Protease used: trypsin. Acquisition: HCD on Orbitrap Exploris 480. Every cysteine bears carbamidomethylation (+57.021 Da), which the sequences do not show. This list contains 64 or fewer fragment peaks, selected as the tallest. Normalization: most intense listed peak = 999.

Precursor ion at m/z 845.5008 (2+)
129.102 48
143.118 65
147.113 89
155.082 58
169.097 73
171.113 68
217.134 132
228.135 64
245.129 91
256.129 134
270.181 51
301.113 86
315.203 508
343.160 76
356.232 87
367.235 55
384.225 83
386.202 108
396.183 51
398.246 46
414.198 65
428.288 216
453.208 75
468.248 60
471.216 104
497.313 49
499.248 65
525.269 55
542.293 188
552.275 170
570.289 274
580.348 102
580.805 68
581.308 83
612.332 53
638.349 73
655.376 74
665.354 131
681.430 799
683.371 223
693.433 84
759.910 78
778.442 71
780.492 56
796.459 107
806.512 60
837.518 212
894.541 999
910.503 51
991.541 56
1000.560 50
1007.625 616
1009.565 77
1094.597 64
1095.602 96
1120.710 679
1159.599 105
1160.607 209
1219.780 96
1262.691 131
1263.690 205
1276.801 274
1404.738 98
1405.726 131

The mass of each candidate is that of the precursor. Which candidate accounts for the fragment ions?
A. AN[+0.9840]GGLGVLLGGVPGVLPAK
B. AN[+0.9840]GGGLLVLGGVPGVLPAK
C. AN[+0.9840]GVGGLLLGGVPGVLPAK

A, namely AN[+0.9840]GGLGVLLGGVPGVLPAK. How many b and y ions match? 19 for A, 16 for B and 16 for C.

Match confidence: probable
Matched peaks: 129.10 [y1-H2O]; 143.12 [int GL-CO]; 147.11 [y1]; 155.08 [int PG]; 169.10 [int PA]; 171.11 [int GL]; 228.14 [int GGL]; 270.18 [int LGV]; 301.11 [b4]; 315.20 [y3]; 343.16 [int N[+0.9840]GGL]; 367.24 [int PGVL]; 386.20 [a5]; 396.18 [b5-H2O]; 414.20 [b5]; 428.29 [y4]; 453.21 [b6-H2O]; 471.22 [b6]; 542.29 [a7]; 552.28 [b7-H2O]; 570.29 [b7]; 655.38 [a8]; 665.35 [b8-H2O]; 681.43 [y7]; 683.37 [b8]; 778.44 [b9-H2O]; 780.49 [y8]; 796.46 [b9]; 837.52 [y9]; 894.54 [y10]; 910.50 [b11]; 1007.63 [y11]; 1009.57 [b12]; 1120.71 [y12]; 1219.78 [y13]; 1276.80 [y14]